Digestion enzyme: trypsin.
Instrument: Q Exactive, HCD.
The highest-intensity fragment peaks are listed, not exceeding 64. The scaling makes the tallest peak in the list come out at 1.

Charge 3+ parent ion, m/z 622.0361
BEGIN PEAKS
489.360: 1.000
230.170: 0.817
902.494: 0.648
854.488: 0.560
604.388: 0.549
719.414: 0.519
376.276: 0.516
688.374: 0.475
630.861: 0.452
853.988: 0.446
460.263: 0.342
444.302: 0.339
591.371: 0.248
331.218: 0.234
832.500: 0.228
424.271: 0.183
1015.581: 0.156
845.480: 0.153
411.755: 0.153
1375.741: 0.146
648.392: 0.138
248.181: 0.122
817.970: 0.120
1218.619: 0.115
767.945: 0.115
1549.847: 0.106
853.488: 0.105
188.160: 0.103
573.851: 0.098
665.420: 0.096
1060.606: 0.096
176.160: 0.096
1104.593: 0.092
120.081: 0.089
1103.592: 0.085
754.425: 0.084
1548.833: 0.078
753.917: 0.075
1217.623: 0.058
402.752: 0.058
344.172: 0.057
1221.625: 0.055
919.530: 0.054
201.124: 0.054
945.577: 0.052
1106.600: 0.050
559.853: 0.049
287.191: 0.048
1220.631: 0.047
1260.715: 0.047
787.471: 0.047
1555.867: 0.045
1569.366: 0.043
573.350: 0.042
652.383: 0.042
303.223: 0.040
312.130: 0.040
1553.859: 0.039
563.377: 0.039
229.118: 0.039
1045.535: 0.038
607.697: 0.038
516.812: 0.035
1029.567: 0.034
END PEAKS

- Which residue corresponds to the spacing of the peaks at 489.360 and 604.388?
  The gap amounts to 115.028; the matching residue is aspartate (D) at residue mass 115.027.

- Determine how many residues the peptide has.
  Residues: 12.

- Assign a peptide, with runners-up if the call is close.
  {"(tmt)-TLFGRDLLDDLK(tmt)": "almost certain"}

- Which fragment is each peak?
  y2 at 489.360, intact tag at 230.170, b6-NH3 at 902.494, y3 at 604.388, y4 at 719.414, y1 at 376.276, b10++ at 688.374, b9++ at 630.861, b6++ at 460.263, b2 at 444.302, b3 at 591.371, b1 at 331.218, y5 at 832.500, b7-NH3 at 1015.581, b10 at 1375.741, b4 at 648.392, y7 at 1060.606, immonium F at 120.081, b5++ at 402.752, int DL-CO at 201.124, y6 at 945.577, b9 at 1260.715, b5-NH3 at 787.471, b8++ at 573.350, a1 at 303.223, a3 at 563.377, int DL at 229.118

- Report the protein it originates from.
  Annexin A5 (ANXA5, P08758), residues 59 to 70.

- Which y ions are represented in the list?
  y1, y2, y3, y4, y5, y6 and y7.

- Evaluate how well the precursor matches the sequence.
  Taking 622.0363 as the calculated m/z, the error equals -0.4 ppm.

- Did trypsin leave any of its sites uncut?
  The enzyme failed to cut after R5, giving a count of 1.